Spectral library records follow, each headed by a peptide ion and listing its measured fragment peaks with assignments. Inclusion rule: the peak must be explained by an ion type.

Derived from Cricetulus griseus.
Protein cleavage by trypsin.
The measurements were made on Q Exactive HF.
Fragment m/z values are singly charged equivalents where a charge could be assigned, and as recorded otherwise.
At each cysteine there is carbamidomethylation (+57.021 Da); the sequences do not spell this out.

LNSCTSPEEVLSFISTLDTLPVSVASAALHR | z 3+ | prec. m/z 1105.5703
169.134 : 3% <internal PV-CO> / 175.119 : 5% <y1> / 197.129 : 2% <internal PV> /
211.108 : 2% <b2-NH3> / 228.134 : 5% <b2> / 266.151 : 2% <internal PVS-H2O> /
284.161 : 3% <internal PVS> / 297.156 : 2% <b3-H2O> / 312.181 : 2% <y2> /
315.167 : 2% <b3> / 356.145 : 3% <internal PEE> / 455.214 : 3% <internal PEEV> /
496.300 : 3% <y4> / 567.337 : 3% <y5> / 568.299 : 2% <internal PEEVL> /
645.262 : 2% <b6-H2O> / 654.364 : 5% <y6> / 663.276 : 2% <b6> /
725.404 : 12% <y7> / 824.466 : 3% <y8> / 911.503 : 13% <y9> /
1010.575 : 3% <y10> / 1090.595 : 5% <y11-NH3> / 1107.627 : 100% <y11> /
1220.725 : 5% <y12> / 1299.598 : 2% <b12-H2O> / 1300.562 : 2% <b12-NH3> /
1321.766 : 11% <y13> / 1326.698 : 8% <y25++> / 1436.783 : 16% <y14> /
1549.857 : 4% <y15> / 1737.954 : 14% <y17> / 1851.007 : 6% <y18> /
2085.113 : 2% <y20>
Est. probability: 0.99

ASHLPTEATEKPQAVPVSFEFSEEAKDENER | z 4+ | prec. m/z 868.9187
175.119 : 9% <y1> / 199.108 : 5% <internal PT> / 223.155 : 12% <internal HL-CO> /
226.119 : 11% <internal PQ> / 251.150 : 17% <internal HL> / 278.125 : 29% <b3-H2O> /
284.160 : 6% <internal PVS> / 296.135 : 90% <b3> / 297.155 : 20% <internal PQA> /
310.139 : 5% <internal PTE-H2O> / 328.150 : 6% <internal PTE> / 381.224 : 24% <a4> /
396.224 : 22% <internal PQAV> / 399.188 : 10% <internal PTEA> / 409.220 : 42% <b4> /
418.205 : 8% <y3> / 547.246 : 22% <y4> / 560.268 : 9% <internal PVSFE> /
629.277 : 12% <internal PTEATE> / 662.274 : 24% <y5> / 707.343 : 6% <internal PVSFEF> /
790.369 : 18% <y6> / 807.399 : 6% <b8> / 861.406 : 25% <y7> /
990.451 : 22% <y8> / 1037.492 : 9% <b10> / 1119.490 : 17% <y9> /
1154.551 : 16% <y20++> / 1206.525 : 39% <y10> / 1353.586 : 40% <y11> /
1482.642 : 11% <y12> / 1560.801 : 13% <b15> / 1629.703 : 13% <y13> /
1716.735 : 37% <y14> / 1894.857 : 7% <y16-H2O> / 1912.860 : 100% <y16> /
2011.923 : 10% <y17> / 2082.962 : 9% <y18> / 2290.048 : 5% <y20-H2O> /
2436.173 : 16% <y21> / 2737.309 : 5% <y24> / 3046.430 : 9% <y27-H2O> /
3064.435 : 77% <y27>
Est. probability: 0.99

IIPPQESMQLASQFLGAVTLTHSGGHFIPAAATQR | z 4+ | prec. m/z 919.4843
175.119 : 3% <y1> / 199.180 : 13% <a2> / 216.099 : 9% <internal SQ> /
226.119 : 4% <internal PQ> / 227.175 : 6% <b2> / 323.171 : 3% <internal PPQ> /
357.698 : 4% <y7++> / 452.211 : 7% <internal PPQE> / 475.264 : 4% <y4> /
539.247 : 4% <internal PPQES> / 546.300 : 4% <y5> / 617.331 : 3% <y6> /
670.288 : 6% <internal PPQESM> / 714.389 : 91% <y7> / 827.468 : 14% <y8> /
968.008 : 11% <y19++> / 974.542 : 14% <y9> / 1111.592 : 5% <y10> /
1126.593 : 6% <y22++> / 1225.642 : 15% <y12> / 1312.680 : 18% <y13> /
1449.728 : 11% <y14> / 1550.772 : 22% <y15> / 1663.860 : 11% <y16> /
1764.911 : 35% <y17> / 1863.982 : 24% <y18> / 1974.010 : 13% <y20-H2O> /
1992.037 : 100% <y20> / 2105.125 : 45% <y21> / 2467.269 : 9% <y24>
Est. probability: 0.99